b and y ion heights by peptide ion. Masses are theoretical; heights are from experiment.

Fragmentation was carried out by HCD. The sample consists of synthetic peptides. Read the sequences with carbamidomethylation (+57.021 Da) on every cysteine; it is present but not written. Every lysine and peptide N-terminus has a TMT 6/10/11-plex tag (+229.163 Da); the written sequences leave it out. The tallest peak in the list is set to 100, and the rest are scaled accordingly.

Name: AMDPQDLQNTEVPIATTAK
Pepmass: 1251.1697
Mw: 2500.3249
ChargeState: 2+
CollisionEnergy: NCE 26
peaks:
  - {mz: 301.207, y: 4, ion: "b1"}
  - {mz: 376.276, y: 8, ion: "y1"}
  - {mz: 432.248, y: 5, ion: "b2"}
  - {mz: 447.313, y: 5, ion: "y2"}
  - {mz: 547.275, y: 100, ion: "b3"}
  - {mz: 548.361, y: 6, ion: "y3"}
  - {mz: 649.408, y: 7, ion: "y4"}
  - {mz: 720.445, y: 12, ion: "y5"}
  - {mz: 772.386, y: 3, ion: "b5"}
  - {mz: 887.413, y: 22, ion: "b6"}
  - {mz: 930.582, y: 46, ion: "y7"}
  - {mz: 978.036, y: 3, ion: "y16(2+)"}
  - {mz: 1000.497, y: 5, ion: "b7"}
  - {mz: 1029.651, y: 7, ion: "y8"}
  - {mz: 1128.556, y: 5, ion: "b8"}
  - {mz: 1158.693, y: 3, ion: "y9"}
  - {mz: 1259.741, y: 3, ion: "y10"}
  - {mz: 1343.646, y: 2, ion: "b10"}
  - {mz: 1373.784, y: 3, ion: "y11"}
  - {mz: 1472.689, y: 3, ion: "b11"}
  - {mz: 1501.842, y: 2, ion: "y12"}
  - {mz: 1571.757, y: 8, ion: "b12"}
  - {mz: 1614.926, y: 4, ion: "y13"}
  - {mz: 1955.065, y: 3, ion: "y16"}

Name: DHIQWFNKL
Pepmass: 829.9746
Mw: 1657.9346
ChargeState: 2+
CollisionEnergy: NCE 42
peaks:
  - {mz: 345.197, y: 100, ion: "b1"}
  - {mz: 362.203, y: 2, ion: "b4(2+)"}
  - {mz: 482.256, y: 96, ion: "b2"}
  - {mz: 489.360, y: 17, ion: "y2"}
  - {mz: 595.340, y: 41, ion: "b3"}
  - {mz: 603.403, y: 17, ion: "y3"}
  - {mz: 723.399, y: 42, ion: "b4"}
  - {mz: 750.471, y: 25, ion: "y4"}
  - {mz: 909.478, y: 10, ion: "b5"}
  - {mz: 936.550, y: 13, ion: "y5"}
  - {mz: 1056.546, y: 5, ion: "b6"}
  - {mz: 1064.609, y: 10, ion: "y6"}
  - {mz: 1170.589, y: 3, ion: "b7"}
  - {mz: 1177.693, y: 4, ion: "y7"}
  - {mz: 1314.752, y: 3, ion: "y8"}

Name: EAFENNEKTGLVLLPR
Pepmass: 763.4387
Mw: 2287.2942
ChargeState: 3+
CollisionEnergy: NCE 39
peaks:
  - {mz: 175.119, y: 56, ion: "y1"}
  - {mz: 272.172, y: 99, ion: "y2"}
  - {mz: 359.213, y: 100, ion: "b1"}
  - {mz: 385.256, y: 32, ion: "y3"}
  - {mz: 430.250, y: 63, ion: "b2"}
  - {mz: 498.340, y: 24, ion: "y4"}
  - {mz: 577.318, y: 38, ion: "b3"}
  - {mz: 597.408, y: 17, ion: "y5"}
  - {mz: 613.413, y: 29, ion: "y9(2+)"}
  - {mz: 677.935, y: 9, ion: "y10(2+)"}
  - {mz: 706.361, y: 36, ion: "b4"}
  - {mz: 710.492, y: 5, ion: "y6"}
  - {mz: 710.877, y: 24, ion: "b8(2+)"}
  - {mz: 734.956, y: 7, ion: "y11(2+)"}
  - {mz: 761.401, y: 13, ion: "b9(2+)"}
  - {mz: 767.514, y: 28, ion: "y7"}
  - {mz: 789.912, y: 52, ion: "b10(2+)"}
  - {mz: 791.978, y: 15, ion: "y12(2+)"}
  - {mz: 820.404, y: 18, ion: "b5"}
  - {mz: 846.454, y: 69, ion: "b11(2+)"}
  - {mz: 856.499, y: 8, ion: "y13(2+)"}
  - {mz: 868.561, y: 28, ion: "y8"}
  - {mz: 895.988, y: 60, ion: "b12(2+)"}
  - {mz: 930.033, y: 11, ion: "y14(2+)"}
  - {mz: 934.447, y: 10, ion: "b6"}
  - {mz: 952.530, y: 22, ion: "b13(2+)"}
  - {mz: 965.552, y: 21, ion: "y15(2+)"}
  - {mz: 1009.072, y: 6, ion: "b14(2+)"}
  - {mz: 1057.599, y: 17, ion: "b15(2+)"}
  - {mz: 1063.489, y: 14, ion: "b7"}
  - {mz: 1225.819, y: 6, ion: "y9"}

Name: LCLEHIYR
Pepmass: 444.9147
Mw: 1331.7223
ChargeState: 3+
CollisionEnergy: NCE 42
peaks:
  - {mz: 175.119, y: 51, ion: "y1"}
  - {mz: 294.666, y: 16, ion: "y4(2+)"}
  - {mz: 338.182, y: 45, ion: "y2"}
  - {mz: 343.254, y: 63, ion: "b1"}
  - {mz: 441.739, y: 3, ion: "b5(2+)"}
  - {mz: 451.266, y: 53, ion: "y3"}
  - {mz: 503.285, y: 100, ion: "b2"}
  - {mz: 588.325, y: 21, ion: "y4"}
  - {mz: 616.369, y: 20, ion: "b3"}
  - {mz: 745.412, y: 19, ion: "b4"}
  - {mz: 830.452, y: 2, ion: "y6"}
  - {mz: 990.483, y: 3, ion: "y7"}

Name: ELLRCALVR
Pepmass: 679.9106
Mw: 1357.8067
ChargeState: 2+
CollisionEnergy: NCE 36
peaks:
  - {mz: 175.119, y: 100, ion: "y1"}
  - {mz: 274.187, y: 6, ion: "y2"}
  - {mz: 359.213, y: 20, ion: "b1"}
  - {mz: 458.309, y: 5, ion: "y4"}
  - {mz: 472.297, y: 14, ion: "b2"}
  - {mz: 486.779, y: 8, ion: "b6(2+)"}
  - {mz: 500.808, y: 49, ion: "y8(2+)"}
  - {mz: 543.321, y: 17, ion: "b7(2+)"}
  - {mz: 585.381, y: 11, ion: "b3"}
  - {mz: 592.855, y: 30, ion: "b8(2+)"}
  - {mz: 618.339, y: 12, ion: "y5"}
  - {mz: 741.482, y: 5, ion: "b4"}
  - {mz: 887.524, y: 7, ion: "y7"}
  - {mz: 972.550, y: 4, ion: "b6"}
  - {mz: 1000.608, y: 6, ion: "y8"}
  - {mz: 1085.634, y: 17, ion: "b7"}
  - {mz: 1184.702, y: 56, ion: "b8"}

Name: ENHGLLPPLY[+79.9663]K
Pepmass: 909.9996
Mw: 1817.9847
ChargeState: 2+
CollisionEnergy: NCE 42
peaks:
  - {mz: 359.213, y: 33, ion: "b1"}
  - {mz: 376.276, y: 46, ion: "y1"}
  - {mz: 390.714, y: 5, ion: "b5(2+)"}
  - {mz: 447.256, y: 3, ion: "b6(2+)"}
  - {mz: 463.751, y: 2, ion: "y5(2+)"}
  - {mz: 473.256, y: 39, ion: "b2"}
  - {mz: 610.315, y: 31, ion: "b3"}
  - {mz: 619.305, y: 23, ion: "y2"}
  - {mz: 667.336, y: 100, ion: "b4"}
  - {mz: 732.389, y: 11, ion: "y3"}
  - {mz: 780.420, y: 76, ion: "b5"}
  - {mz: 829.442, y: 44, ion: "y4"}
  - {mz: 893.504, y: 31, ion: "b6"}
  - {mz: 926.495, y: 85, ion: "y5"}
  - {mz: 1039.579, y: 5, ion: "y6"}

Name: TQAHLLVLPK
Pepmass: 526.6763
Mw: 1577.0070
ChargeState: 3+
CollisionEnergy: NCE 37
peaks:
  - {mz: 237.168, y: 6, ion: "y2(2+)"}
  - {mz: 334.190, y: 100, ion: "b4(2+)"}
  - {mz: 376.276, y: 17, ion: "y1"}
  - {mz: 390.732, y: 64, ion: "b5(2+)"}
  - {mz: 447.274, y: 28, ion: "b6(2+)"}
  - {mz: 459.276, y: 7, ion: "b2"}
  - {mz: 473.328, y: 88, ion: "y2"}
  - {mz: 496.808, y: 5, ion: "b7(2+)"}
  - {mz: 530.314, y: 32, ion: "b3"}
  - {mz: 586.413, y: 16, ion: "y3"}
  - {mz: 667.372, y: 19, ion: "b4"}
  - {mz: 685.481, y: 9, ion: "y4"}
  - {mz: 780.457, y: 3, ion: "b5"}
  - {mz: 798.565, y: 5, ion: "y5"}
  - {mz: 893.541, y: 2, ion: "b6"}

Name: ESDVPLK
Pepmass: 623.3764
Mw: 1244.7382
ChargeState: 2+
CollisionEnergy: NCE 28
peaks:
  - {mz: 359.213, y: 19, ion: "b1"}
  - {mz: 376.276, y: 20, ion: "y1"}
  - {mz: 446.245, y: 5, ion: "b2"}
  - {mz: 489.360, y: 2, ion: "y2"}
  - {mz: 561.272, y: 100, ion: "b3"}
  - {mz: 586.413, y: 63, ion: "y3"}
  - {mz: 660.340, y: 49, ion: "b4"}
  - {mz: 685.481, y: 68, ion: "y4"}
  - {mz: 757.393, y: 2, ion: "b5"}
  - {mz: 800.508, y: 4, ion: "y5"}
  - {mz: 870.477, y: 8, ion: "b6"}
  - {mz: 887.540, y: 11, ion: "y6"}

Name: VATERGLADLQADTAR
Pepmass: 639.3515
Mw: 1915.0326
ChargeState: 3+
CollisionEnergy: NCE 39
peaks:
  - {mz: 175.119, y: 61, ion: "y1"}
  - {mz: 246.156, y: 9, ion: "y2"}
  - {mz: 329.239, y: 17, ion: "b1"}
  - {mz: 347.204, y: 100, ion: "y3"}
  - {mz: 393.737, y: 16, ion: "b5(2+)"}
  - {mz: 400.276, y: 10, ion: "b2"}
  - {mz: 422.248, y: 4, ion: "b6(2+)"}
  - {mz: 462.231, y: 7, ion: "y4"}
  - {mz: 478.790, y: 4, ion: "b7(2+)"}
  - {mz: 501.323, y: 10, ion: "b3"}
  - {mz: 514.309, y: 6, ion: "b8(2+)"}
  - {mz: 533.268, y: 12, ion: "y5"}
  - {mz: 571.822, y: 95, ion: "b9(2+)"}
  - {mz: 628.364, y: 15, ion: "b10(2+)"}
  - {mz: 630.366, y: 10, ion: "b4"}
  - {mz: 643.844, y: 8, ion: "y12(2+)"}
  - {mz: 661.326, y: 10, ion: "y6"}
  - {mz: 692.393, y: 15, ion: "b11(2+)"}
  - {mz: 727.912, y: 5, ion: "b12(2+)"}
  - {mz: 758.889, y: 2, ion: "y14(2+)"}
  - {mz: 774.410, y: 30, ion: "y7"}
  - {mz: 785.425, y: 34, ion: "b13(2+)"}
  - {mz: 794.408, y: 8, ion: "y15(2+)"}
  - {mz: 835.949, y: 4, ion: "b14(2+)"}
  - {mz: 871.468, y: 5, ion: "b15(2+)"}
  - {mz: 889.437, y: 7, ion: "y8"}
  - {mz: 960.474, y: 6, ion: "y9"}
  - {mz: 1073.559, y: 1, ion: "y10"}
  - {mz: 1130.580, y: 5, ion: "y11"}
  - {mz: 1142.637, y: 1, ion: "b9"}

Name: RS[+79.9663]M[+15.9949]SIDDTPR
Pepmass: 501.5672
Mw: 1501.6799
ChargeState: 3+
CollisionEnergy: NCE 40
peaks:
  - {mz: 175.119, y: 51, ion: "y1"}
  - {mz: 193.639, y: 26, ion: "b1(2+)"}
  - {mz: 272.172, y: 31, ion: "y2"}
  - {mz: 277.138, y: 36, ion: "b2(2+)"}
  - {mz: 350.656, y: 1, ion: "b3(2+)"}
  - {mz: 373.219, y: 100, ion: "y3"}
  - {mz: 386.271, y: 6, ion: "b1"}
  - {mz: 394.172, y: 4, ion: "b4(2+)"}
  - {mz: 488.246, y: 51, ion: "y4"}
  - {mz: 508.228, y: 6, ion: "b6(2+)"}
  - {mz: 553.270, y: 2, ion: "b2"}
  - {mz: 565.741, y: 10, ion: "b7(2+)"}
  - {mz: 603.273, y: 64, ion: "y5"}
  - {mz: 716.357, y: 22, ion: "y6"}
  - {mz: 803.389, y: 14, ion: "y7"}